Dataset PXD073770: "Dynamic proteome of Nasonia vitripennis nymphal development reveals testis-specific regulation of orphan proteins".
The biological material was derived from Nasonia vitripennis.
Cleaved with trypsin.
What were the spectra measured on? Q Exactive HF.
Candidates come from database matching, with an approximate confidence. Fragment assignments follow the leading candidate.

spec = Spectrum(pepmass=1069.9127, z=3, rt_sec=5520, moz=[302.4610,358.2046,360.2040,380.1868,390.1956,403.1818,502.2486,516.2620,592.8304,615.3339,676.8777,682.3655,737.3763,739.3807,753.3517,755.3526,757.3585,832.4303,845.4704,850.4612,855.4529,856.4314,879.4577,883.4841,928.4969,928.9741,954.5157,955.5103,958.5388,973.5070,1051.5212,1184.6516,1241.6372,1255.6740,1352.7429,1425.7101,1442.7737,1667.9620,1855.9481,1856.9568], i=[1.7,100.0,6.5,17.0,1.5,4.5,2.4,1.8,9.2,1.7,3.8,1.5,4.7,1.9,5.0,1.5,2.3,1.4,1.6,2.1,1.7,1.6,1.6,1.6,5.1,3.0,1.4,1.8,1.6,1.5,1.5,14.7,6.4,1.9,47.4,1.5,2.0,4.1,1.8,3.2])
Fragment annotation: 390.1956 = y3 +NEK; 845.4704 = y7; 958.5388 = y8 +L; 1184.6516 = y10 +PE; 592.8304 = y10(2+); 1255.6740 = y11 +A; 1352.7429 = y12 +P; 676.8777 = y12(2+); 883.4841 = y16(2+); 403.1818 = b4; 516.2620 = b5 +I; 615.3339 = b6 +V; 973.5070 = b9 +TWA; 1442.7737 = b13; 1855.9481 = b17; 928.4969 = b17(2+); 1856.9568 = b17 iso1
Plausible peptides:
  ISSDIVTWALDKLAENVPAPELTQIINEK, good
Mods: none | Calculated monoisotopic mass: 3206.7075 Da | Precursor mass error: +2.7 ppm | Explained intensity: 38% | Organism: Nasonia vitripennis